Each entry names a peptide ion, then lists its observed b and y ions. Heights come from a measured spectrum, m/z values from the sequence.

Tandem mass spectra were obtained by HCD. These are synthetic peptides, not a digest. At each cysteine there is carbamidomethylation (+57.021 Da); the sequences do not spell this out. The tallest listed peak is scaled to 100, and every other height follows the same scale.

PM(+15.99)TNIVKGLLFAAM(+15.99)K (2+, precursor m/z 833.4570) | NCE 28
1421.818: 36 <y13>
1372.766: 21 <b13>
1301.729: 31 <b12>
1230.692: 24 <b11>
1093.644: 86 <y10>
1083.623: 33 <b10>
994.575: 61 <y9>
970.539: 22 <b9>
866.480: 66 <y8>
809.459: 19 <y7>
800.433: 29 <b7>
784.931: 38 <y14^2>
711.413: 33 <y13^2>
696.375: 47 <y6>
686.886: 29 <b13^2>
672.339: 81 <b6>
583.291: 50 <y5>
573.270: 65 <b5>
485.773: 13 <b9^2>
460.186: 38 <b4>
436.222: 57 <y4>
365.185: 70 <y3>
346.143: 33 <b3>
294.148: 83 <y2>
245.095: 100 <b2>
147.113: 32 <y1>

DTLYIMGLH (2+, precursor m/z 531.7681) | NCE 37
846.454: 3 <y7>
733.370: 17 <y6>
570.307: 18 <y5>
493.229: 2 <b4>
457.223: 25 <y4>
330.166: 6 <b3>
326.182: 19 <y3>
269.161: 12 <y2>
229.115: 3 <y4^2>
217.082: 20 <b2>
156.077: 100 <y1>

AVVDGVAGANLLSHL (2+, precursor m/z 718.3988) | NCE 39
1265.685: 3 <y13>
1166.616: 8 <y12>
1051.589: 7 <y11>
994.568: 3 <y10>
895.500: 28 <y9>
824.462: 21 <y8>
767.441: 5 <y7>
696.404: 8 <y6>
582.361: 10 <y5>
526.298: 2 <y11^2>
469.277: 30 <y4>
442.230: 20 <b5>
385.208: 4 <b4>
356.193: 86 <y3>
270.181: 6 <b3>
269.161: 78 <y2>
171.113: 100 <b2>
132.102: 2 <y1>

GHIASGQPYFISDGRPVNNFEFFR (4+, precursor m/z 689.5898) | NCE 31
1171.589: 2 <b11>
1169.574: 14 <y9>
1058.505: 11 <b10>
1053.016: 14 <y17^2>
1005.993: 3 <b19^2>
1004.489: 21 <y16^2>
922.958: 100 <y15^2>
911.437: 20 <b9>
859.410: 5 <y6>
854.424: 2 <y22^3>
849.423: 82 <y14^2>
793.889: 40 <b15^2>
792.881: 100 <y13^2>
749.365: 23 <y12^2>
748.374: 4 <b8>
702.346: 4 <y17^3>
691.852: 71 <y11^2>
687.328: 2 <b13^2>
651.321: 93 <b7>
598.298: 3 <y4>
529.756: 4 <b10^2>
523.262: 8 <b6>
469.256: 8 <y3>
466.241: 8 <b5>
456.222: 6 <b9^2>
379.209: 10 <b4>
374.690: 17 <b8^2>
326.164: 7 <b7^2>
308.172: 15 <b3>
195.088: 17 <b2>
175.119: 11 <y1>

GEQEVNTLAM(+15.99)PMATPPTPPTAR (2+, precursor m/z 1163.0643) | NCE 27
1782.888: 8 <y17>
1668.845: 5 <y16>
1567.797: 8 <y15>
1489.666: 11 <b14>
1454.713: 27 <y14>
1383.676: 24 <y13>
1317.581: 3 <b12>
1236.641: 86 <y12>
1089.488: 19 <b10>
1008.547: 10 <y10>
942.453: 10 <b9>
937.510: 19 <y9>
871.416: 7 <b8>
836.462: 100 <y8>
758.332: 9 <b7>
739.410: 4 <y7>
543.241: 12 <b5>
541.309: 37 <y5>
444.173: 10 <b4>
315.130: 6 <b3>
175.119: 8 <y1>

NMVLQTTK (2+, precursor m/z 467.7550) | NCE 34
820.460: 3 <y7>
689.419: 77 <y6>
590.351: 100 <y5>
477.267: 25 <y4>
349.208: 52 <y3>
345.159: 17 <b3>
248.160: 17 <y2>
246.091: 40 <b2>
147.113: 17 <y1>

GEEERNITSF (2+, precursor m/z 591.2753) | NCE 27
1016.464: 37 <b9>
995.479: 18 <y8>
929.432: 96 <b8>
866.437: 8 <y7>
828.385: 68 <b7>
737.394: 6 <y6>
715.301: 15 <b6>
601.258: 6 <b5>
508.736: 8 <b9^2>
498.243: 2 <y8^2>
465.220: 19 <b8^2>
414.696: 5 <b7^2>
358.154: 2 <b6^2>
354.166: 14 <y3>
316.114: 3 <b3>
253.118: 100 <y2>
187.071: 18 <b2>
166.086: 57 <y1>

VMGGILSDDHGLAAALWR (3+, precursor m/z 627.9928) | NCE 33
1424.728: 6 <y13>
1311.644: 26 <y12>
1224.612: 11 <y11>
1109.585: 11 <y10>
994.558: 24 <y9>
891.951: 25 <y17^2>
857.499: 50 <y8>
826.431: 100 <y16^2>
800.478: 12 <y7>
797.920: 12 <y15^2>
769.410: 7 <y14^2>
712.868: 54 <y13^2>
704.848: 1 <b15^2>
687.394: 27 <y6>
658.359: 8 <b7>
656.326: 35 <y12^2>
616.357: 16 <y5>
612.810: 8 <y11^2>
555.296: 9 <y10^2>
545.319: 11 <y4>
497.783: 14 <y9^2>
474.282: 7 <y3>
458.243: 1 <b5>
361.198: 7 <y2>
345.159: 5 <b4>
288.138: 4 <b3>
231.116: 17 <b2>
175.119: 13 <y1>

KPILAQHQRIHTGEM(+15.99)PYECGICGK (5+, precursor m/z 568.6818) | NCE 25
1182.073: 1 <b20^2>
1083.460: 1 <y9>
986.407: 1 <y8>
878.967: 3 <b15^2>
823.344: 21 <y7>
788.384: 1 <b20^3>
769.377: 1 <b19^3>
716.034: 7 <b18^3>
694.301: 25 <y6>
673.019: 5 <b17^3>
661.894: 1 <b11^2>
618.665: 4 <b16^3>
586.314: 100 <b15^3>
542.234: 3 <y9^2>
537.302: 23 <b14^3>
534.270: 16 <y5>
477.249: 3 <y4>
452.323: 1 <b4>
412.175: 1 <y7^2>
364.165: 9 <y3>
347.654: 8 <y6^2>
267.639: 1 <y5^2>
239.128: 1 <y4^2>
226.155: 1 <b2>
204.134: 3 <y2>
182.586: 1 <y3^2>
147.113: 1 <y1>